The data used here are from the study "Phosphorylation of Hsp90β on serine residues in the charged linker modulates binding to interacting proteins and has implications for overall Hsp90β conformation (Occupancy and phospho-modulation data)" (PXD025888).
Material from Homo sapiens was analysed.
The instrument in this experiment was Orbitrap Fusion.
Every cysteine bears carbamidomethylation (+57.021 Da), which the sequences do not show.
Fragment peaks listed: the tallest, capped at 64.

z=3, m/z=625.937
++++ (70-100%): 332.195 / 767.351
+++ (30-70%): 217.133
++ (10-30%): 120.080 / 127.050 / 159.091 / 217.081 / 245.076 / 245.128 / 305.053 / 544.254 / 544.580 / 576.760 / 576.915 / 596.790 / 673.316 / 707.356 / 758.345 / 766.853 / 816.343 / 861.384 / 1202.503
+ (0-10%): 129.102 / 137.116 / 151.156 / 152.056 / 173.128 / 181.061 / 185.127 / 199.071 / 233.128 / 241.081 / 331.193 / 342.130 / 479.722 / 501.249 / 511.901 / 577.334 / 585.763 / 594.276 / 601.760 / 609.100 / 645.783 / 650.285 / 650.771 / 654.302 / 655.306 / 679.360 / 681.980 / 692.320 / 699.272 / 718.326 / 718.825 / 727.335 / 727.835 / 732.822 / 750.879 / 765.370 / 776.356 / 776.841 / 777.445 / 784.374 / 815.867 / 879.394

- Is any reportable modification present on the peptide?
  Yes. Modification(s): a heavy SILAC label on R7, phosphorylation on S9 and a heavy SILAC label on R14.

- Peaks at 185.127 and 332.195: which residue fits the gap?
  The gap comes to 147.068. The residue that fits is phenylalanine (F), residue mass 147.068.

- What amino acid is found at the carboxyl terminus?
  Arginine, i.e. R.

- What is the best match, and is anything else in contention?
  FPPEDFR(+10.01)HS(+79.97)PEDFR(+10.01) 0.99

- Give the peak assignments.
  120.080 (imm(F)), 185.127 (y1), 217.081 (int ED-CO), 217.133 (a2), 245.076 (int ED), 245.128 (b2), 332.195 (y2), 342.130 (int PED), 576.915 (y13 3+), 596.790 (y9-H3PO4 2+), 645.783 (y9 2+), 650.771 (b10 2+), 654.302 (y10-H3PO4 2+), 655.306 (y5-H2O), 673.316 (y5), 718.825 (y11-H3PO4 2+), 767.351 (y12-H3PO4 2+), 816.343 (y12 2+), 879.394 (y7-H3PO4)